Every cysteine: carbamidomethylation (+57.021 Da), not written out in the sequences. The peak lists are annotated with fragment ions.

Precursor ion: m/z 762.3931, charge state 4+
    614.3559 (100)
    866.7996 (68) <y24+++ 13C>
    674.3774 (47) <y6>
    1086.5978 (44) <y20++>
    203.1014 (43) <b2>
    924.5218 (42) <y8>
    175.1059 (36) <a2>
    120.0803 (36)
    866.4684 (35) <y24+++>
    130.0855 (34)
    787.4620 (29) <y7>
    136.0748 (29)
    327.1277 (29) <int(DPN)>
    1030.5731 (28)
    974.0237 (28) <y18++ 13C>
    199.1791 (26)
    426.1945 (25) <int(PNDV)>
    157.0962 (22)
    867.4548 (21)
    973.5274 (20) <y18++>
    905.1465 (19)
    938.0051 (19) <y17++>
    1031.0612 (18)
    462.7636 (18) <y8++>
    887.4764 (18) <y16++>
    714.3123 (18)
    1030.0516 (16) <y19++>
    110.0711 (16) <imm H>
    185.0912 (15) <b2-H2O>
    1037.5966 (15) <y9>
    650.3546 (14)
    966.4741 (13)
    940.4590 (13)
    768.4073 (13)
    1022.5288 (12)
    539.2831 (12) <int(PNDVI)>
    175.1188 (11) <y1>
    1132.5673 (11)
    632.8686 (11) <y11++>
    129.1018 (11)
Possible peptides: {"TTMDPNDVILATHASVDNLLHLSGLLER isolated at M+1": "likely, 80%", "TTMDPN(deam)DVILATHASVDNLLHLSGLLER": "unlikely, 10%"}
The extra dalton could be deamidation or an isotope peak.
Source protein: Beta-1,4-glucuronyltransferase 1 (B4GAT1, O43505)

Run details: Taxon: Homo sapiens. Digestion protease: trypsin. MS/MS fragmentation: HCD.